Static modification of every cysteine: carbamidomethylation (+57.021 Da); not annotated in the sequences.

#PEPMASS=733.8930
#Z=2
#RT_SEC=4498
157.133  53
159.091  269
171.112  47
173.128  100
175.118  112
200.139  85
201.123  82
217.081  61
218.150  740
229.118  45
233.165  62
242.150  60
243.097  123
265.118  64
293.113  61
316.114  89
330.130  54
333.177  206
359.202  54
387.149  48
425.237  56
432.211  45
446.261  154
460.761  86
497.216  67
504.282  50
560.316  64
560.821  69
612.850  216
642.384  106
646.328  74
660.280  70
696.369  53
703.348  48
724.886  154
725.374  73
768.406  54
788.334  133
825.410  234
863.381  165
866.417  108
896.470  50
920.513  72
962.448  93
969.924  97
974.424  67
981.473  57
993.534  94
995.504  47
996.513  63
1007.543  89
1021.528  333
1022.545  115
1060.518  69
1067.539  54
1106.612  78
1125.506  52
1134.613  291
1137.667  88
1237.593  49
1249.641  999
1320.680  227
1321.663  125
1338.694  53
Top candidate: (ac)-AESPLREPVLDAK (99%)
PTMs: acetylation on the N-terminus
Calculated mass: 1465.7777 Da
Share of listed intensity explained: 58%
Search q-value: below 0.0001
Peak annotations:
200.139 y2-18
201.123 y2-17
217.081 int. ES
218.150 y2
229.118 int. LD
243.097 b2
330.130 b3
333.177 y3
425.237 int. PVLD
446.261 y4
560.821 y10-17(2+)
612.850 y11(2+)
642.384 y6
696.369 b6
724.886 parent-18(2+)
825.410 b7
993.534 a9
1021.528 b9
1134.613 b10
1137.667 y10
1249.641 b11
1320.680 b12

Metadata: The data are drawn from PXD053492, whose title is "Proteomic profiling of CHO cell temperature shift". Source organism: Cricetulus griseus. Sample details: strain: CHO-K1 (monoclonal antibody producing); material: cells; medium: SFM-II; treatment: temperature shift to 31 °C. Digest: trypsin. Spectra were recorded on Orbitrap Eclipse using HCD fragmentation.